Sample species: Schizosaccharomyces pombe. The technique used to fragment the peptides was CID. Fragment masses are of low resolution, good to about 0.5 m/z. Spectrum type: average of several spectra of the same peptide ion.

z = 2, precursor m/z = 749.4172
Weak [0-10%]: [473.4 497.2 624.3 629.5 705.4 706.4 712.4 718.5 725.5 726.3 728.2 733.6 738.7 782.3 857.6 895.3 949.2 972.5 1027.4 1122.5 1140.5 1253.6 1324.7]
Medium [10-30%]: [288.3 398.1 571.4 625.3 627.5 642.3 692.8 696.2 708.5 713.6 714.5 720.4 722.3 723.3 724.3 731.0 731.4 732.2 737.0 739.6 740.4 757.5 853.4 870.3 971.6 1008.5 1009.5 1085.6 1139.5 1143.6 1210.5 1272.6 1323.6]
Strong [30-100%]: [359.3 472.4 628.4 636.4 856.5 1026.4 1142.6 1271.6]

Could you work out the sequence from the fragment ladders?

Taking the precursor at m/z 749.4172 with its charge of 2+, we get a neutral mass of 1496.820 Da.

In the y series, reading runs from the C-terminus and begins at water plus a proton (19.018):
y2 288.3: +269.3 = possibly L/I + R
y3 359.3: +71.0 = A
y4 472.4: +113.1 = L/I
y5 571.4: +99.0 = V
y6 628.4: +57.0 = G
y7 757.5: +129.1 = E
y8 856.5: +99.0 = V
y9 971.6: +115.1 = D
y10 1085.6: +114.0 = N
y11 1142.6: +57.0 = G
y12 1271.6: +129.0 = E
End of the y ladder to MH+: 226.2 = possibly E + P, or L/I + L/I

The b-ion series, read from the N-terminus, with a start of 1.007 (one proton):
b(n) 642.3: +641.3 = residues not identified by this step
b(n) 870.3: +228.0 = possibly D + L/I, or E + V, or M + P, or N + N
b(n) 1026.4: +156.1 = possibly R, or G + V
b(n) 1139.5: +113.1 = L/I
b(n) 1210.5: +71.0 = A
b(n) 1323.6: +113.1 = L/I
Final b -> MH+ less water: 156.2 = R

Combined: <226.2>EGNDVEGVLALR. These steps give only the mass of each gap. Each L may be isoleucine.

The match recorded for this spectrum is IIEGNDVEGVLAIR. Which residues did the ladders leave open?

226.2 = II (calculated 226.168)
Calculated mass 1496.820 Da; observed 1496.820 Da.

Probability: 99%
Peak annotations: {"y2+": 288.3, "y3+": 359.3, "y4+": 472.4, "y5+": 571.4, "y6+": 628.4, "y7+": 757.5, "y8+": 856.5, "y9+": 971.6, "y10+": 1085.6, "y11+": 1142.6, "y12+": 1271.6, "y12++": 636.4, "y13++": 692.8, "b6+": 642.3, "b8+": 870.3, "b10+": 1026.4, "b11+": 1139.5, "b12+": 1210.5, "b13+": 1323.6, "y12-H2O+": 1253.6, "b6-H2O+": 624.3, "b6-NH3+": 625.3, "b7-H2O+": 723.3, "b7-NH3+": 724.3, "b8-NH3+": 853.4, "b10-H2O+": 1008.5, "b10-NH3+": 1009.5, "b11-NH3+": 1122.5, "y4+ isotope": 473.4, "y6+ isotope": 629.5, "y8+ isotope": 857.6, "y9+ isotope": 972.5, "b10+ isotope": 1027.4, "b11+ isotope": 1140.5, "y11+ isotope": 1143.6, "y12+ isotope": 1272.6, "b13+ isotope": 1324.7}